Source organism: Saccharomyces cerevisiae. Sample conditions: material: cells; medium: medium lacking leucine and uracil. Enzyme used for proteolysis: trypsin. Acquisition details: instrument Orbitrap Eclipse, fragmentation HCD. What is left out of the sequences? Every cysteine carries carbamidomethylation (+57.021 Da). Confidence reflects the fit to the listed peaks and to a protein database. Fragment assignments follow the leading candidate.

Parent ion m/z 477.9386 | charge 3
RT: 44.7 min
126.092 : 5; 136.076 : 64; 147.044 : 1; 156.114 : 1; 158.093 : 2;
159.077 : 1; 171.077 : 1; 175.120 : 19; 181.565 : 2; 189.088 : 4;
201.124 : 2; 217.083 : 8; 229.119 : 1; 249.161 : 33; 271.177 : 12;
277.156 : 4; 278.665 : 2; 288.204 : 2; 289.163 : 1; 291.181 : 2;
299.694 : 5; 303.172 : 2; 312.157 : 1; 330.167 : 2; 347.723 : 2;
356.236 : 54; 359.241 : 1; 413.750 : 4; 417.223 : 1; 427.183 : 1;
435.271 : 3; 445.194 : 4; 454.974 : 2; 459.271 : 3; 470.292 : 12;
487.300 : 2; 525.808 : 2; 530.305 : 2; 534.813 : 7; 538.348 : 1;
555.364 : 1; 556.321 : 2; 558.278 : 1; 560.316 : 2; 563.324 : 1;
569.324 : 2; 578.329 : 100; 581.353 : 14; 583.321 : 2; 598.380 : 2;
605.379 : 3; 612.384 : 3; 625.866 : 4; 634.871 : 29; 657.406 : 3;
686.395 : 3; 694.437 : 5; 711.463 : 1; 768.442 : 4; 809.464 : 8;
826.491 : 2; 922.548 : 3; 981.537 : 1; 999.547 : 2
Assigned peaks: 126.09 = immonium K(ac)-NH3 | 136.08 = immonium Y | 158.09 = y1-NH3 | 175.12 = y1 | 189.09 = internal SE-CO | 201.12 = internal LS | 217.08 = internal SE | 229.12 = internal ID | 249.16 = a2 | 277.16 = b2 | 291.18 = y4-NH3^2+ | 299.69 = y4^2+ | 312.16 = internal LSE-H2O | 330.17 = internal LSE | 347.72 = y5-NH3^2+ | 356.24 = y5^2+ | 413.75 = y6^2+ | 445.19 = internal SEID | 470.29 = y7^2+ | 525.81 = y8-H2O^2+ | 534.81 = y8^2+ | 569.32 = y9-H2O^2+ | 578.33 = y9^2+ | 581.35 = y4-NH3 | 598.38 = y4 | 625.87 = y10-H2O^2+ | 634.87 = y10^2+ | 694.44 = y5-NH3 | 711.46 = y5 | 809.46 = y6-NH3 | 826.49 = y6 | 922.55 = y7-NH3
Peptide: YLSEIDLPK(+42.01)RR
Probability: 99%
Other possibilities: -
Monoisotopic mass: 1430.7882 Da
Mass error: +4.1 ppm
Explained intensity: 85%
Bond coverage: 8 of 10
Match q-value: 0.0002
From protein: Phosphomannomutase (SEC53, P07283)
Protein positions: 113-123
Organism: Saccharomyces cerevisiae
Order taken from the database: P8-R10